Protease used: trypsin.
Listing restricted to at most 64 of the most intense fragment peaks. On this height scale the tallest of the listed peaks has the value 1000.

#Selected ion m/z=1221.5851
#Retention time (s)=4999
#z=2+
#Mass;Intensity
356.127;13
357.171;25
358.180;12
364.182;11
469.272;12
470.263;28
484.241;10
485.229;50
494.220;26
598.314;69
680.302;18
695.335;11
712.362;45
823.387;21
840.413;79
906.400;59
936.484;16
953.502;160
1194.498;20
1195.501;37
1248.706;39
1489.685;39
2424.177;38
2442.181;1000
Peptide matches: {"DAGLQINQLPVVGC(cam)APEWMSEK": "90%"}
Modified residues: carbamidomethylation on C14
Molecular formula: C106H168N28O34S2
Calculated monoisotopic mass: 2441.1719 Da
Observed mass: 2441.156 Da
Assigned peaks: 357.17 (b4), 469.27 (int(LQIN)), 485.23 (b5), 494.22 (y4), 598.31 (b6), 680.30 (y5), 695.34 (b7-NH3), 712.36 (b7), 823.39 (b8-NH3), 840.41 (b8), 906.40 (y7), 936.48 (b9-NH3), 953.50 (b9), 1194.50 (y10), 1248.71 (b12), 1489.69 (y13)